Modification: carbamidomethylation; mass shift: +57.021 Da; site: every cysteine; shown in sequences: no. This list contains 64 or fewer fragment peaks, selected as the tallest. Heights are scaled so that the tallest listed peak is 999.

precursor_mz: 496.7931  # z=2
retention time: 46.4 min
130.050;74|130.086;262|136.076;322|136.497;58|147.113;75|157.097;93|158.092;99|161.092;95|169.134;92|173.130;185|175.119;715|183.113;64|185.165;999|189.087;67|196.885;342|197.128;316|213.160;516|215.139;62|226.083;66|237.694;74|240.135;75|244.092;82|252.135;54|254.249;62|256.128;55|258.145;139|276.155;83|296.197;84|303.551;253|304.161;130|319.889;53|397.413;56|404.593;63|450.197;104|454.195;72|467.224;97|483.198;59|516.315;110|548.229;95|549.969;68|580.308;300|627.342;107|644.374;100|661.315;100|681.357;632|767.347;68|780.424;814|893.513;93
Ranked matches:
1. VLVTLYER - 0.99
Formula: C46H77N11O13 | Theoretical neutral mass: 991.5702 Da | Precursor error: +1.4 ppm | Matched intensity: 61% | Backbone bonds with an ion: 7 of 7 | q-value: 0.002 | Source protein: SPARC (SPARC, F7APH4) | Residues: 257-264 | Measured neutral mass: 991.572 Da | Residues whose order the peaks leave open: none
Ions assigned:
a2+	185.165
y6+	780.424
y1+	175.119
y5+	681.357
b2+	213.160
imm(Y)	136.076
TL-H2O internal	197.128
y4+	580.308
y2+	304.161
y3-NH3+	450.197
y1-NH3+	158.092
y3+	467.224
y7+	893.513
TL internal	215.139

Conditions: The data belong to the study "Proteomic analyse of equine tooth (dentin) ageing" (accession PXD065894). Taxonomy: Equus caballus. The sample: material: dentin. The proteins underwent trypsin digestion. Measurements were performed with Q Exactive HF as the instrument.